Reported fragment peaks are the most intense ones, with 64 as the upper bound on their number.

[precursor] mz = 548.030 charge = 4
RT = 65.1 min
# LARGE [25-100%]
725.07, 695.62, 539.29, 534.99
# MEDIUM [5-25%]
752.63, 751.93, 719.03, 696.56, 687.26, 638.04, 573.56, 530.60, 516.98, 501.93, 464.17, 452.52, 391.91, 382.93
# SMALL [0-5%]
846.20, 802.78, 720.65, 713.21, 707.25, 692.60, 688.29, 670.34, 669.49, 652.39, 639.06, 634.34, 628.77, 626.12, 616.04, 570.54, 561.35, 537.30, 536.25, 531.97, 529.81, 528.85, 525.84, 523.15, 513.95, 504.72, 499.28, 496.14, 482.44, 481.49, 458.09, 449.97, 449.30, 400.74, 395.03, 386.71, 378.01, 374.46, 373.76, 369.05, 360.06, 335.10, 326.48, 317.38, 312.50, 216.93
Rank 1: QKLESTLDELEDNLEREK
ID confidence: confident, 99%
Modifications: none
Chemical formula: C91H153N25O37
Calculated monoisotopic mass: 2188.0859 Da
Bond coverage: 6 of 17
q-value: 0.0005
Species: Magallana gigas
Order not shown by the fragments: Q1-E4, S5-T6, E11-K18
Peaks accounted for:
ion	m/z
y12(3+)	501.93
y8(2+)	516.98
y9(2+)	573.56
y10(2+)	638.04
b6-NH3	670.34
b6	687.26
b6 iso1	688.29
y11(2+)	695.62
y12(2+)	751.93
y14(2+)	846.20

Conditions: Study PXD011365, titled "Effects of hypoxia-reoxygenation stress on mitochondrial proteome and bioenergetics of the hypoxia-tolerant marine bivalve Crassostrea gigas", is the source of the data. Sample source (organism): Magallana gigas. The sample: material: gill mitochondria. Proteolysis: trypsin. Fragment ions were generated by CID. Fragment tolerance: 0.5 m/z.